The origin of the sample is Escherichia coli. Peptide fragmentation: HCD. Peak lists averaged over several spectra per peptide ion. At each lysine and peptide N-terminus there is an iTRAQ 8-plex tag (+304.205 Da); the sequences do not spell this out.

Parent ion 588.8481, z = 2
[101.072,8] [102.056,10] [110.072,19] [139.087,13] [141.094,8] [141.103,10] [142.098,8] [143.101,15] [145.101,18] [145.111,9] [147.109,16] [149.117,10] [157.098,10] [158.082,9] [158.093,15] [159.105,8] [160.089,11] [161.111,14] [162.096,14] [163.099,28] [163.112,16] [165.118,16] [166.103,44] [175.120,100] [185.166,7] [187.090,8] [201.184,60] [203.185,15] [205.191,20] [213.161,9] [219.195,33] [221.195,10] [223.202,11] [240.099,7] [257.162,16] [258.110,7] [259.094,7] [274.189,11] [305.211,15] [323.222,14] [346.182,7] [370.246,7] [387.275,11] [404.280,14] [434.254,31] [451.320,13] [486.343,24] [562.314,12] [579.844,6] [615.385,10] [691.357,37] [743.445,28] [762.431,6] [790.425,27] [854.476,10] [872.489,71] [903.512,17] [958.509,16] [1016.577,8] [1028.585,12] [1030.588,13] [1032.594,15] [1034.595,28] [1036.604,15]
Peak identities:
ion	m/z
y1	175.120
b3	691.357
b1	434.254
y6	743.445
b4	790.425
y4	486.343
b5	903.512
y2-17	257.162
y1-17	158.093
intact tag	305.211
b2	562.314
y3	387.275
y2	274.189
y5	615.385
immonium E	102.056
immonium Q	101.072
y3-17	370.246
parent-18(2+)	579.844
a4	762.431
Peptide matches:
  EQEVLVR | near certain, 99%
Formula: C44[13C]7H89N14[15N]O16
Monoisotopic mass: 1175.6817 Da
Backbone bonds with an ion: 6 of 6
Protein match: Lon protease (lon, P0A9M0)
Location: 126-132
Protein's organism: Escherichia coli